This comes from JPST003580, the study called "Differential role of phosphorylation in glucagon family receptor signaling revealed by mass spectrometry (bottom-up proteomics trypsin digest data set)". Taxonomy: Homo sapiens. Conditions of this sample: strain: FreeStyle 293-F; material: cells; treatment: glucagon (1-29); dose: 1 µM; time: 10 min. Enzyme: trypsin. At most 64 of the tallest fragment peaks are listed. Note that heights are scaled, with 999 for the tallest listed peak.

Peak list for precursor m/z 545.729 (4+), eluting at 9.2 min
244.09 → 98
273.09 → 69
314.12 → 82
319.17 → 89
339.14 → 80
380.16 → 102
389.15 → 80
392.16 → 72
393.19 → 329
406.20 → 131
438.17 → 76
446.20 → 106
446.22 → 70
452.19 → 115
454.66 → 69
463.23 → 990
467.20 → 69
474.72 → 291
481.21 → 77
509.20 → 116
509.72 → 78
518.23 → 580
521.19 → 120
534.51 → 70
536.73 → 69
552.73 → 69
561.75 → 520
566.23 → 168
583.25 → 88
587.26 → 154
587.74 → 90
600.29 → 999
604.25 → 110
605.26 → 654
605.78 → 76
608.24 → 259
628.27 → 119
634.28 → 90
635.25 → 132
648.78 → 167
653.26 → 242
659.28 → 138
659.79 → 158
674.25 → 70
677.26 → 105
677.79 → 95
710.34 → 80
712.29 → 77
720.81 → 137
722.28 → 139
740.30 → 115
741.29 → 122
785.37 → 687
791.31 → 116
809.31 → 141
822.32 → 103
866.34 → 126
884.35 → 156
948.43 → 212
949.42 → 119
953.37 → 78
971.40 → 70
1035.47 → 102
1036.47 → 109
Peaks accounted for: 406.20 [y(4)]; 463.23 [y(5)]; 600.29 [y(6)]; 785.37 [y(8)]; 393.19 [y(8)^2]; 948.43 [y(9)]; 474.72 [y(9)^2]; 1035.47 [y(10)]; 518.23 [y(10)^2]; 561.75 [y(11)^2]; 605.26 [y(12)^2]; 648.78 [y(13)^2]; 720.81 [y(15)^2]; 244.09 [b(2)]; 566.23 [b(5)]; 653.26 [b(6)]; 740.30 [b(7)]; 884.35 [b(9)]; 446.20 [y(5)-NH3]; 710.34 [y(7)-H2O]; 509.72 [y(10)-NH3^2]; 712.29 [y(15)-NH3^2]; 635.25 [b(6)-H2O]; 722.28 [b(7)-H2O]; 809.31 [b(8)-H2O]; 866.34 [b(9)-H2O]; 953.37 [b(10)-H2O]; 521.19 [b(11)-NH3^2]; 452.19 [internal-EQHG]; 1036.47 [y(10)+i]
Top hit: [Carbamidomethyl]-GEQHGSSSGSSSSYGQHGSGSR
Match confidence: leaning